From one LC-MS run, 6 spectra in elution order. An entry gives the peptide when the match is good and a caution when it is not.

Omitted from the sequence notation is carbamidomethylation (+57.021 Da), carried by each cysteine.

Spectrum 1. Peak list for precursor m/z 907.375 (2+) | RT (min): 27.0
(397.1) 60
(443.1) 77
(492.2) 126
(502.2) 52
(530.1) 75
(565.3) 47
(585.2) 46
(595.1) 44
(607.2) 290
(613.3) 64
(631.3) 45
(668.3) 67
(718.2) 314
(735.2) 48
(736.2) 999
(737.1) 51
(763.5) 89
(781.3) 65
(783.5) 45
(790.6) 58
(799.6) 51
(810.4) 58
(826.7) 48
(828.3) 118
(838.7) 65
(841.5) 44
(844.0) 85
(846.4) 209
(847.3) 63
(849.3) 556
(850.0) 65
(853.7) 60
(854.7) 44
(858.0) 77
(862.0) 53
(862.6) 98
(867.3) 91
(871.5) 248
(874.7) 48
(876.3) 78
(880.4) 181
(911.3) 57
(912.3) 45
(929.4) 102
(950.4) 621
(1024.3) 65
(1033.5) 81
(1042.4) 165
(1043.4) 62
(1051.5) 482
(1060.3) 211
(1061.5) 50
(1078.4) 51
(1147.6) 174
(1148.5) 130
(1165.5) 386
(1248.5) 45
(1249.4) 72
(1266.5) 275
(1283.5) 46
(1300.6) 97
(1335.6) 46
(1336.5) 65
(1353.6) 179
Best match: ESS(fo)ESTNTTIEDEDTK, uncertain; else ES(fo)SESTNTTIEDEDTK, outside chance; else (fo)-ESSESTNTTIEDEDTK, outside chance
Too few site-determining ions to place the modification firmly.
Peaks accounted for, taking the likeliest candidate: 736.2 -> y6, 950.4 -> y8, 849.3 -> y7, 1051.5 -> y9, 1165.5 -> y10, 718.2 -> y6-H2O, 607.2 -> y5, 1266.5 -> y11, 1060.3 -> b10-H2O, 846.4 -> b8-H2O, 1353.6 -> y12, 492.2 -> y4, 1033.5 -> y9-H2O, 443.1 -> b4-H2O, 530.1 -> b5-H2O, 1249.4 -> y11-NH3, 1336.5 -> y12-NH3, 737.1 -> y6 M+1, 1078.4 -> b10, 735.2 -> a7, 631.3 -> b6-H2O, 1248.5 -> y11-H2O

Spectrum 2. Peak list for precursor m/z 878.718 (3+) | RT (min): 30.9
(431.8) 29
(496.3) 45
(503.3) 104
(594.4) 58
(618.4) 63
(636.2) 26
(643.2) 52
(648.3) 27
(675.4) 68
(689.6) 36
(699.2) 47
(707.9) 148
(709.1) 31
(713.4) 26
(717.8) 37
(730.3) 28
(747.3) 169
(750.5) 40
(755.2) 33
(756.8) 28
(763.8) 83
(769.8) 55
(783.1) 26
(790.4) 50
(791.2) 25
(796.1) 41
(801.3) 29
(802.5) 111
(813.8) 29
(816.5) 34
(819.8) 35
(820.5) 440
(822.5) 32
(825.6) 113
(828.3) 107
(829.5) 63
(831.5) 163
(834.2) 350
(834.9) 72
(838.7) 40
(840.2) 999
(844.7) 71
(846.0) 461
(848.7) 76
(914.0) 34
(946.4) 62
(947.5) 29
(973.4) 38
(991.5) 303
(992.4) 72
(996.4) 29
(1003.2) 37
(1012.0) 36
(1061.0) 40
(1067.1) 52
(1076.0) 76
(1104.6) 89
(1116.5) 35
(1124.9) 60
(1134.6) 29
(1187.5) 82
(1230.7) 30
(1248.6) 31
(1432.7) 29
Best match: NDGVKESSESTNTT(ph)IEDEDTKVR, uncertain; else NDGVKESSESTNT(ph)TIEDEDTKVR, outside chance; else NDGVKESSEST(ph)NTTIEDEDTKVR, outside chance
Too few site-determining ions to place the modification firmly.
Peaks accounted for, taking the likeliest candidate: 846.0 -> precursor-H3PO4+++, 991.5 -> y8, 747.3 -> y6, 707.9 -> y18+++, 802.5 -> y21+++, 503.3 -> y4, 1104.6 -> y9, 1187.5 -> y10-H3PO4, 1076.0 -> y19-H3PO4++, 992.4 -> y8 M+1, 675.4 -> b13++, 618.4 -> y5, 946.4 -> b9, 594.4 -> y10-H3PO4++, 643.2 -> b6, 796.1 -> y14-H3PO4++, 1061.0 -> y18++, 973.4 -> y8-H2O, 1012.0 -> y18-H3PO4++, 822.5 -> b15++, 1248.6 -> b12, 996.4 -> y17++, 1432.7 -> b14-H3PO4, 801.3 -> y13++, 730.3 -> b7, 713.4 -> b7-NH3

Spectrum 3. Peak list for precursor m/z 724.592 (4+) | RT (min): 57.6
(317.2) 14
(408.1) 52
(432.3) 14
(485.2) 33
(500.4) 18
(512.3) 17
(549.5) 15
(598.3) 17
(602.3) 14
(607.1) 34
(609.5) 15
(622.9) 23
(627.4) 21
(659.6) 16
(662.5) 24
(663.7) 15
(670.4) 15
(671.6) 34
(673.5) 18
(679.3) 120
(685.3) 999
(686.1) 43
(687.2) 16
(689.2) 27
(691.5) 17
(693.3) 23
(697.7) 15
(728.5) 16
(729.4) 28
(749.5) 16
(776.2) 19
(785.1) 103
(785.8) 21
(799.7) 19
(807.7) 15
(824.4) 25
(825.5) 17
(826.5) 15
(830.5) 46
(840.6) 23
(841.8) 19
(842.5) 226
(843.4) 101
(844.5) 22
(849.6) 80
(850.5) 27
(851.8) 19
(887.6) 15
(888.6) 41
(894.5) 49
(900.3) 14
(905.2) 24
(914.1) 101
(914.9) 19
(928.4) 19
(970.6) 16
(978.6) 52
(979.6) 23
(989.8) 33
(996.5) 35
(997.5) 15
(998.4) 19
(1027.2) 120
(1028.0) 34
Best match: LTQKEEIPEEELNEDVEEIDHAER selected as M+1, uncertain; else LTQKEEIPEEELN(deam)EDVEEIDHAER, outside chance
Deamidation and a 13C precursor both add about 1 Da.
Peaks accounted for, taking the likeliest candidate: 685.3 -> y17+++, 842.5 -> b7, 679.3 -> y17-H2O+++ or y17-NH3+++, 1027.2 -> y17++, 785.1 -> y13++, 843.4 -> b7 M+1, 914.1 -> y15++, 849.6 -> y14++, 978.6 -> y16++, 729.4 -> b6, 824.4 -> b7-H2O, 627.4 -> y5

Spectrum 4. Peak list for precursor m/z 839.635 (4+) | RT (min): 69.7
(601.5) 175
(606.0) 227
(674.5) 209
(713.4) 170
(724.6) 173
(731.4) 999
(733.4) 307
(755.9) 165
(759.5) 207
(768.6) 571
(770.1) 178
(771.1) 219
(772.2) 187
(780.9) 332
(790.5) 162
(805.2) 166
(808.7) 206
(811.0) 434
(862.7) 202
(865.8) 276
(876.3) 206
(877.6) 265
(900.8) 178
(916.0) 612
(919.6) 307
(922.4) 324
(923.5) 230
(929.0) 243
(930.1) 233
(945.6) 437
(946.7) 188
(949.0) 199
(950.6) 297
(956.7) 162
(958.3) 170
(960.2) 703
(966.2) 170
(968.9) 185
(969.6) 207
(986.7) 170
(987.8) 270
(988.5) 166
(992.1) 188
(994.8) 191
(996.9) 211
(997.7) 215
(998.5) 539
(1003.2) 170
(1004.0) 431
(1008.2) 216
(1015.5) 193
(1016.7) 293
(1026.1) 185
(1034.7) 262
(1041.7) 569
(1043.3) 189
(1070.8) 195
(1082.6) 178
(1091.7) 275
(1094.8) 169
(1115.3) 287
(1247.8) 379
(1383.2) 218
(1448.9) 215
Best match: ESESCDCLQGFQLTHSLGGGTGS(fo)GMGTLLISK, outside chance; else ESESCDCLQGFQLTHSLGGGT(fo)GSGMGTLLISK, outside chance
Too few site-determining ions to place the modification firmly.
Peaks accounted for, taking the likeliest candidate: 731.4 -> y7, 1247.8 -> b24++, 919.6 -> y9, 1091.7 -> y11, 1034.7 -> y10, 1383.2 -> b27-H2O++, 1448.9 -> b28++, 996.9 -> b17++, 674.5 -> y6, 862.7 -> y8, 1082.6 -> b20++, 601.5 -> y19+++, 958.3 -> y20++

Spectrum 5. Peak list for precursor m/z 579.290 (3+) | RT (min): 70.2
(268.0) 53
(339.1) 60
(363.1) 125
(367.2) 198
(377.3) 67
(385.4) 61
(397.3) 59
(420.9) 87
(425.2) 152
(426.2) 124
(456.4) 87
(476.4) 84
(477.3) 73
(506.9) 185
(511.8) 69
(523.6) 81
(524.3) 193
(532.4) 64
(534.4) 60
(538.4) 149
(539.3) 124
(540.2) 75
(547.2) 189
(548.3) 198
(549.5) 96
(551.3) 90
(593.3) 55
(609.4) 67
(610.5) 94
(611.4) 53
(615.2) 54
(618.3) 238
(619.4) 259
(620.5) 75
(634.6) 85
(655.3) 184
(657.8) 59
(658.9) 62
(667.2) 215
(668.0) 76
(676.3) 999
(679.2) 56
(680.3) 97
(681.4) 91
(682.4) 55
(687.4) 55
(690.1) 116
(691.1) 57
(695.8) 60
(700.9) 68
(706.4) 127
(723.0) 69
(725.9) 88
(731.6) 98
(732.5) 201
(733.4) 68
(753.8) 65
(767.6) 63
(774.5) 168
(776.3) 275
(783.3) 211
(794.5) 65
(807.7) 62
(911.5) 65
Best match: ALTVPELTQQMFDS(fo)K, probable
Peaks accounted for: 676.3 -> y11++, 776.3 -> y13++, 783.3 -> y6, 524.3 -> y4, 506.9 -> y8++, 655.3 -> y5, 363.1 -> b7++, 680.3 -> b12++, 725.9 -> y12++, 456.4 -> y7++, 377.3 -> y3, 911.5 -> y7, 385.4 -> b4, 593.3 -> b6-H2O

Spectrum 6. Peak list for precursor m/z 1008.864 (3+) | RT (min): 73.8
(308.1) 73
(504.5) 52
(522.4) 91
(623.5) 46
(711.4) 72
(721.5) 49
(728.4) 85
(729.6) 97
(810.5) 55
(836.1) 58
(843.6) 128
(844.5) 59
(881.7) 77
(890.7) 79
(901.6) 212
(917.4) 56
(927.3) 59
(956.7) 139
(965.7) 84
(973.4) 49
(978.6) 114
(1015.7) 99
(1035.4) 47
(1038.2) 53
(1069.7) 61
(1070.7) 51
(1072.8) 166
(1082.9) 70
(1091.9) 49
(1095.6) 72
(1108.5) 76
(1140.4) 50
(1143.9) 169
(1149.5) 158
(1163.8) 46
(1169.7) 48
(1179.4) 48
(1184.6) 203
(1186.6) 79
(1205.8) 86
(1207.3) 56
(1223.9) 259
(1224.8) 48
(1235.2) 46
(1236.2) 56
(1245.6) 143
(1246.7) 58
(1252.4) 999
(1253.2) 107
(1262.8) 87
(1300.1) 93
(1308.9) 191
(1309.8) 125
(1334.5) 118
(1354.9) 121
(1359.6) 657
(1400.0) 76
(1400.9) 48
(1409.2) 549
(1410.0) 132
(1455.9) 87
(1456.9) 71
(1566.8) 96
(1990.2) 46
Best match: not identified

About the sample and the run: Species listed for the study: Mus musculus and Rattus norvegicus. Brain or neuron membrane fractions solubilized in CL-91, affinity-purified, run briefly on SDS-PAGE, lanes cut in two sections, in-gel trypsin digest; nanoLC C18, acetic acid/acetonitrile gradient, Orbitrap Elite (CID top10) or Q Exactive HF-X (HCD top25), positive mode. Conditions of this sample: material: brain membrane fraction; genotype: NRX3 knockout; treatment: affinity purification with anti-NRX3; method: Orbitrap Elite, CID top10. The proteins had been digested by trypsin. Fragmentation method: CID. Expect fragment mass errors of up to 0.5 m/z.